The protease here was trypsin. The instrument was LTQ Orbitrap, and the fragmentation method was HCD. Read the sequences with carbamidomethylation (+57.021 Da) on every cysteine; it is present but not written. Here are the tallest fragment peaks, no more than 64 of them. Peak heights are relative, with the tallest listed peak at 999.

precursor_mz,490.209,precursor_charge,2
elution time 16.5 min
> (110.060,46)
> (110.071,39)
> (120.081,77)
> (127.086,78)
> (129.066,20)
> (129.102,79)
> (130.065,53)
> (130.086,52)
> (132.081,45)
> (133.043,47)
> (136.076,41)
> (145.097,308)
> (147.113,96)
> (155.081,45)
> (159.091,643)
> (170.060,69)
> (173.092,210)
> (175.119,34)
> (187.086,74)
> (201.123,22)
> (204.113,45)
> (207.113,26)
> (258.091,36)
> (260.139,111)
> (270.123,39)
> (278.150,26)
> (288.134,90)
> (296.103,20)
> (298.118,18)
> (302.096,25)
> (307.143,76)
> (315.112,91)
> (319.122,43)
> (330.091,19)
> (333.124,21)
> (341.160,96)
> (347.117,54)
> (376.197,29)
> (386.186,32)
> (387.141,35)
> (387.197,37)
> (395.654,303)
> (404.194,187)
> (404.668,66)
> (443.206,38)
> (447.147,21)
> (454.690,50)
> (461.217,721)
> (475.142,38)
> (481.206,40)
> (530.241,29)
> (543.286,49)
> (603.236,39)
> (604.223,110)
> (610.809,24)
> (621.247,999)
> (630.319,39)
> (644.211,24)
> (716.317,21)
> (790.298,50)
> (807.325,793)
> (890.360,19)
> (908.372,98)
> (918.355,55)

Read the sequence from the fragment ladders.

Converting the precursor at m/z 490.209 (2+) to neutral mass gives 978.403 Da.

Here is the y series, read from the C-terminus and starting from water plus a proton (19.018):
y1 147.113: +128.095 = K
y2 307.143: +160.030 = C(+57.02)
y3 404.194: +97.051 = P
y4 461.217: +57.023 = G
y5 621.247: +160.030 = C(+57.02)
y6 807.325: +186.078 = W
y7 908.372: +101.047 = T
Subtracting the last y ion from MH+: 71.04 = A

Record: peptide ATWCGPCK, matched; mass 978.405 Da, calculated.

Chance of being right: 99%
Labelled peaks:
147.113,y1
307.143,y2
404.194,y3
461.217,y4
621.247,y5
807.325,y6
908.372,y7
454.690,y7(2+)
173.092,b2
129.102,y1-H2O
130.086,y1-NH3
386.186,y3-H2O
443.206,y4-H2O
604.223,y5-NH3
790.298,y6-NH3
395.654,y6-NH3(2+)
890.360,y7-H2O
155.081,b2-H2O
341.160,b3-H2O
145.097,a2
481.206,p-H2O(2+)
258.091,internal-PC
260.139,internal-TW-CO
270.123,internal-TW-H2O
288.134,internal-TW
315.112,internal-CGP
319.122,internal-WC-CO
347.117,internal-WC
475.142,internal-CGPC
133.043,immonium C(cam)
159.091,immonium W